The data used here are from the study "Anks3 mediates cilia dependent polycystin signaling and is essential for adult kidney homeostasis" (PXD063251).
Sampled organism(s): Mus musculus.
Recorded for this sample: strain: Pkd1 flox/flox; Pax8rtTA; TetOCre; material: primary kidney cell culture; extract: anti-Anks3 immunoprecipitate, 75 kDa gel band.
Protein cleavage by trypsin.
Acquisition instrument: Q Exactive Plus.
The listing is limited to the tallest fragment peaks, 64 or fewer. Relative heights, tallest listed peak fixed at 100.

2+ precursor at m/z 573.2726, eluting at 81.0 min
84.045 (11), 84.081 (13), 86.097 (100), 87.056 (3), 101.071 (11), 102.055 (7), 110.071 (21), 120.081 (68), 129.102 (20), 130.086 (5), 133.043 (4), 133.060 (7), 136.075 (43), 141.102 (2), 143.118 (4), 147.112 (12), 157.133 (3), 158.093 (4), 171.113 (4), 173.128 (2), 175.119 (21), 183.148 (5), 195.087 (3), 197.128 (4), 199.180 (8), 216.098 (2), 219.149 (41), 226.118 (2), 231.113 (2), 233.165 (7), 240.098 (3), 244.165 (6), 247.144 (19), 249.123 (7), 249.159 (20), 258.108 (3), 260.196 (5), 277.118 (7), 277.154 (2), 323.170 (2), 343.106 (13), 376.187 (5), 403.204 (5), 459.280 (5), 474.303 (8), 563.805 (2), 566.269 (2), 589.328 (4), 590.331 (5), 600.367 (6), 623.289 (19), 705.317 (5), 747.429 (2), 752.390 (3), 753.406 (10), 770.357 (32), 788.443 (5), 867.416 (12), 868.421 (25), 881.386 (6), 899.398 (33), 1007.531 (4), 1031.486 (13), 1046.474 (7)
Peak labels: 175.119 [y1] | 403.204 [y3] | 566.269 [y4] | 623.289 [y5] | 770.357 [y6] | 899.398 [y7] | 1046.474 [y8] | 247.144 [b2] | 376.187 [b3] | 158.093 [y1-NH3] | 881.386 [y7-H2O] | 219.149 [a2] | 249.123 [internal FE-CO] | 277.118 [internal FE] | 84.045 [Imm-E-H2O] | 87.056 [Imm-N] | 102.055 [Imm-E] | 120.081 [Imm-F] | 136.075 [Imm-Y]
Candidate sequences: {"VFEFGYNNR": 0.99}
Formula: C53H72N14O15
Calculated mass: 1144.5302 Da
Intensity explained: 46%
Neutral mass: 1144.531 Da
Residues the ladder does not order: none